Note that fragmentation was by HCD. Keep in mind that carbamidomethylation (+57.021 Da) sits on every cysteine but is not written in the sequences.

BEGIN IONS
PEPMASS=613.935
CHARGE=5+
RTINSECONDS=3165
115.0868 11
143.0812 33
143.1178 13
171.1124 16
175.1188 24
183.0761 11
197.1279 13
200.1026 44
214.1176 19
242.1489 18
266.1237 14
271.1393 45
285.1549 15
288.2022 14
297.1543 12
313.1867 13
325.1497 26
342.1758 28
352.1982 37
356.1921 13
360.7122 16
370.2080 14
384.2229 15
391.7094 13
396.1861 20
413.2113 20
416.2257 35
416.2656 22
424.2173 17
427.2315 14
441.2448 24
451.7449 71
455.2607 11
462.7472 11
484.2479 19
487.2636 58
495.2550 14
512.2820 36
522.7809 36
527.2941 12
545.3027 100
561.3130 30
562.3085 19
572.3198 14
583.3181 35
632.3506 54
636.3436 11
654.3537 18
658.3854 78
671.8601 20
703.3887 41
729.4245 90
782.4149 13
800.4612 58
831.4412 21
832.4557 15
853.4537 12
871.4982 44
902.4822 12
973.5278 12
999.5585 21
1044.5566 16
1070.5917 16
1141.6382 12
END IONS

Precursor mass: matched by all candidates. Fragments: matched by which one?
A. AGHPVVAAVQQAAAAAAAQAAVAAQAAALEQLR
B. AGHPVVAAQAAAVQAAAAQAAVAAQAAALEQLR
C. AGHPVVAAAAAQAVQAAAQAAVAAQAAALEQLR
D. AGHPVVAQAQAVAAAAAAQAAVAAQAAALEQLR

B, AGHPVVAAQAAAVQAAAAQAAVAAQAAALEQLR.

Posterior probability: 0.99
Interpreted peaks: 175.1188 y1, 288.2022 y2, 416.2656 y3, 545.3027 y4, 658.3854 y5, 729.4245 y6, 800.4612 y7, 871.4982 y8, 999.5585 y9, 1070.5917 y10, 1141.6382 y11, 266.1237 b3, 561.3130 b6, 632.3506 b7, 703.3887 b8, 352.1982 b8 2+, 831.4412 b9, 416.2257 b9 2+, 902.4822 b10, 451.7449 b10 2+, 973.5278 b11, 487.2636 b11 2+, 1044.5566 b12, 522.7809 b12 2+, 572.3198 b13 2+, 636.3436 b14 2+, 671.8601 b15 2+, 527.2941 y4-H2O, 562.3085 y11-H2O 2+, 115.0868 int AA-CO, 143.0812 int AA, 143.1178 int VA-CO, 171.1124 int VA, 197.1279 int PV, 200.1026 int AQ, 214.1176 int AAA, 242.1489 int QL, 271.1393 int AAQ, 285.1549 int AAAA, 313.1867 int AAAV, 342.1758 int AAQA, 370.2080 int VAAQ